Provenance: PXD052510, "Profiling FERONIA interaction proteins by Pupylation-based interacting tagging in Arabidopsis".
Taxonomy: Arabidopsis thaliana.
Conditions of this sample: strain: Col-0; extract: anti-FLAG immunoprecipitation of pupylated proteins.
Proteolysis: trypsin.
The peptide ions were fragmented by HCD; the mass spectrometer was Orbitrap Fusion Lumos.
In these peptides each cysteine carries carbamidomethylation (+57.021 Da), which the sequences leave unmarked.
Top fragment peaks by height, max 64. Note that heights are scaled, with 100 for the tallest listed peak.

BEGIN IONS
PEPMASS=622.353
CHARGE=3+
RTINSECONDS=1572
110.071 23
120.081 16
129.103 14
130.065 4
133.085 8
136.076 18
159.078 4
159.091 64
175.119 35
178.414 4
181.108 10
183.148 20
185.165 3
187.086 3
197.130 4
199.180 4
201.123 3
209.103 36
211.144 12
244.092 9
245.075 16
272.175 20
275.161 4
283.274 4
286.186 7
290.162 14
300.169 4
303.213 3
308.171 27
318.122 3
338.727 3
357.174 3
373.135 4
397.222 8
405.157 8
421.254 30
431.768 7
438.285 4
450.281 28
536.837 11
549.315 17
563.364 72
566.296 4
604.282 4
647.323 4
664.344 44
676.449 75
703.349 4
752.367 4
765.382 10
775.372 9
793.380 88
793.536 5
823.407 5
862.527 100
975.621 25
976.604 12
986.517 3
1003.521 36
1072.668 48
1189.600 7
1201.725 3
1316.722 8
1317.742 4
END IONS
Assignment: HAVIQDEPLWIIFKR (confident, 99%)
Formula: C89H137N23O21; Cleavages seen: 13 of 14; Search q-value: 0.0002; Precursor neutral mass: 1864.037 Da; Residues whose order the peaks leave open: H1-A2
Ions assigned:
| m/z | ion |
|---|---|
| 110.071 | imm H |
| 120.081 | imm F |
| 159.091 | imm W |
| 175.119 | y1 |
| 181.108 | a2 |
| 183.148 | PL-CO internal |
| 209.103 | b2 |
| 211.144 | PL internal |
| 244.092 | QD internal |
| 245.075 | DE internal |
| 272.175 | LW-CO internal |
| 275.161 | b5 2+ |
| 286.186 | y2-NH3 |
| 290.162 | b3-H2O |
| 300.169 | LW internal |
| 303.213 | y2 |
| 308.171 | b3 |
| 338.727 | y5 2+ |
| 357.174 | IQD internal |
| 373.135 | QDE internal |
| 397.222 | PLW internal |
| 421.254 | b4 |
| 431.768 | y6 2+ |
| 450.281 | y3 |
| 536.837 | y8 2+ |
| 549.315 | b5 |
| 563.364 | y4 |
| 664.344 | b6 |
| 676.449 | y5 |
| 765.382 | a7 |
| 775.372 | b7-H2O |
| 793.380 | b7 |
| 862.527 | y6 |
| 975.621 | y7 |
| 1003.521 | b9 |
| 1072.668 | y8 |
| 1189.600 | b10 |
| 1316.722 | y10 |